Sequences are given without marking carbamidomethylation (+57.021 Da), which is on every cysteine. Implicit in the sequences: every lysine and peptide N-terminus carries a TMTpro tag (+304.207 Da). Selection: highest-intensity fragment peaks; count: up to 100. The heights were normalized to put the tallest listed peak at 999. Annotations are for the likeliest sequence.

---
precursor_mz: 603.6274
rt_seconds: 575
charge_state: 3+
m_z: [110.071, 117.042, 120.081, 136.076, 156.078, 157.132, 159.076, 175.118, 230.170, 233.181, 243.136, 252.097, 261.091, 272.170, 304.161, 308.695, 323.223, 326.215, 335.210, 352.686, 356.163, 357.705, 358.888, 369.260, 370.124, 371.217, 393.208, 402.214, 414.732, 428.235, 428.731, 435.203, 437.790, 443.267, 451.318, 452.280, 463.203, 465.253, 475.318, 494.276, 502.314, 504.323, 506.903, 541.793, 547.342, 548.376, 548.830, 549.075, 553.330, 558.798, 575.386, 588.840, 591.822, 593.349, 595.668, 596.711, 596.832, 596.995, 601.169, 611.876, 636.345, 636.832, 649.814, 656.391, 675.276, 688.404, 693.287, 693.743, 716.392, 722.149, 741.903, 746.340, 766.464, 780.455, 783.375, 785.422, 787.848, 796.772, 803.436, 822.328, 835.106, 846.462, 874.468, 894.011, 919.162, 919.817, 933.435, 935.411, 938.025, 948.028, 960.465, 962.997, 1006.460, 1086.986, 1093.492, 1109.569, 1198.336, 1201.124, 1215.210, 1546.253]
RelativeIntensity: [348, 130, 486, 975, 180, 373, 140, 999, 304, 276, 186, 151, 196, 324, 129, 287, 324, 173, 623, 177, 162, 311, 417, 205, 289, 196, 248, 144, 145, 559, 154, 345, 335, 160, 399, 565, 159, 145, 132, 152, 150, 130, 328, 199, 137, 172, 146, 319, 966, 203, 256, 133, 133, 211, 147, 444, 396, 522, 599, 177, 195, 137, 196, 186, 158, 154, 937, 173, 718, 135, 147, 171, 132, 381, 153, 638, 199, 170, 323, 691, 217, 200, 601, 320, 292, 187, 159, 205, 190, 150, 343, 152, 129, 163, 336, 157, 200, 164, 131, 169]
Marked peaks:
175.118,y1
304.161,y2
435.203,y3
693.287,y5
822.328,y6
935.411,y7
1006.460,y8
1093.492,y9
452.280,b1
553.330,b2
716.392,b3
803.436,b4
874.468,b5
675.276,y5-18
785.422,b4-18
688.404,a3
846.462,a5
120.081,immonium F
136.076,immonium Y
Sequences that fit:
- FTYSALEEEMER (99%)
Theoretical neutral mass: 1807.8623 Da
Precursor error: -1.1 ppm
Bonds covered: 10 of 11
Protein: Heme oxygenase 2 (HMOX2, P30519)
Measured neutral mass: 1807.860 Da
Specificity: one end was not made by the enzyme
Residues the ladder does not order: none

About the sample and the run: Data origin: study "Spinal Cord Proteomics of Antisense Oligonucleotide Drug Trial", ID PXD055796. Material from Homo sapiens was analysed. The sample: run type: fraction series; material: spinal cord tissue; extract: high-pH reversed-phase peptide fraction; fraction: 54. enzyme=trypsin. Fragmentation was carried out by HCD, with Orbitrap Astral as the instrument.